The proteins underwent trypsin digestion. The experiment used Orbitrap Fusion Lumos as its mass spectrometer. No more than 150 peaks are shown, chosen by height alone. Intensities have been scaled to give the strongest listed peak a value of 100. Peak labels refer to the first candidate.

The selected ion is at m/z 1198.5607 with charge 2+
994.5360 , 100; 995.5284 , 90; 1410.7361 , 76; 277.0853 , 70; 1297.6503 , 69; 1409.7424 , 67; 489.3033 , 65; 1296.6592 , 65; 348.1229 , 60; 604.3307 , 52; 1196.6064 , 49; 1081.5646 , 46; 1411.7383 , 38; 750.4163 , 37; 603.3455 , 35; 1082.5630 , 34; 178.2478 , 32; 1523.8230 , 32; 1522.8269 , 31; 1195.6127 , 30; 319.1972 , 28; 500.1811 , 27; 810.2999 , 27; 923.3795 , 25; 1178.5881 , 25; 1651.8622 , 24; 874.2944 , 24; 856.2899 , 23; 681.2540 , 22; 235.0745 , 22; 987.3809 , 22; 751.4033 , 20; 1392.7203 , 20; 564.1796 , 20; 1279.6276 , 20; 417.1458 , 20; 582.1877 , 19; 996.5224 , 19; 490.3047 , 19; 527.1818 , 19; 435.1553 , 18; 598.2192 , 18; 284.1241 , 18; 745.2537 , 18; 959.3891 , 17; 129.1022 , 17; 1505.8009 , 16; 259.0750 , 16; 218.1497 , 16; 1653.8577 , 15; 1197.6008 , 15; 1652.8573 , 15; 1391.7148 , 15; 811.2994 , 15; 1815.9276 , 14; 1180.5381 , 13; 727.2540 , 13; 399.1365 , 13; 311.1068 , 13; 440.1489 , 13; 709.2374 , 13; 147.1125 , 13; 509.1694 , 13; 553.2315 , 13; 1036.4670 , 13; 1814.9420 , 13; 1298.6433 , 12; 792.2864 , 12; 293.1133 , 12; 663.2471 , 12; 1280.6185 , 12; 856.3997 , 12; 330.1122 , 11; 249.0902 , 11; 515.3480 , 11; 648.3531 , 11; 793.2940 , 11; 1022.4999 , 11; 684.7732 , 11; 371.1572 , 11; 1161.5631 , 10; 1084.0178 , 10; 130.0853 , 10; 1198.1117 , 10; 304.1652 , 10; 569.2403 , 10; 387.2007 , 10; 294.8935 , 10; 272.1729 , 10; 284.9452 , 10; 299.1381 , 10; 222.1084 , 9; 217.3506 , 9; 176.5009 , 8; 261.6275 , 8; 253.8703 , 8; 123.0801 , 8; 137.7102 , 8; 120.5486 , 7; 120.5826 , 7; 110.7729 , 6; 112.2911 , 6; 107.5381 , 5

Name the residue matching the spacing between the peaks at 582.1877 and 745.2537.
The gap equals 163.0660 and corresponds to tyrosine (Y), which has a residue mass of 163.0633.

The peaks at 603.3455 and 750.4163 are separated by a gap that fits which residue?
It works out to 147.0708, which fits phenylalanine (F) (residue mass 147.0684).

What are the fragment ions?
129.1022 [y1-H2O] | 130.0853 [y1-NH3] | 147.1125 [y1] | 218.1497 [y2] | 235.0745 [internal SM[+15.9949]] | 249.0902 [a2] | 259.0750 [b2-H2O] | 277.0853 [b2] | 284.1241 [b3-CH4SO] | 293.1133 [internal YE] | 311.1068 [internal M[+15.9949]Y] | 319.1972 [y3] | 330.1122 [b3-H2O] | 348.1229 [b3] | 371.1572 [b4-CH4SO] | 417.1458 [b4-H2O] | 435.1553 [b4] | 440.1489 [internal M[+15.9949]YE] | 489.3033 [y5] | 490.3047 [y5 iso1] | 527.1818 [internal SM[+15.9949]YE] | 553.2315 [internal M[+15.9949]YEI] | 564.1796 [b5-H2O] | 582.1877 [b5] | 603.3455 [y6] | 681.2540 [b6-CH4SO] | 745.2537 [b6] | 750.4163 [y7] | 810.2999 [b7-CH4SO] | 811.2994 [b7-CH4SO iso1] | 856.2899 [b7-H2O] | 874.2944 [b7] | 923.3795 [b8-CH4SO] | 959.3891 [a8] | 987.3809 [b8] | 994.5360 [y9] | 1036.4670 [b9-CH4SO] | 1081.5646 [y10] | 1082.5630 [y10 iso1] | 1178.5881 [y11-NH3] | 1195.6127 [y11] | 1279.6276 [y12-NH3] | 1296.6592 [y12] | 1392.7203 [y13-NH3] | 1409.7424 [y13] | 1410.7361 [y13 iso1] | 1411.7383 [y13 iso2] | 1505.8009 [y14-NH3] | 1522.8269 [y14] | 1523.8230 [y14 iso1] | 1651.8622 [y15] | 1652.8573 [y15 iso1] | 1653.8577 [y15 iso2] | 1814.9420 [y16]

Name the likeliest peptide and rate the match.
M[+15.9949]EASM[+15.9949]YEILTNSPFFNGLTAK
Reliability: firm, 99%
Lower-ranked matches: none in contention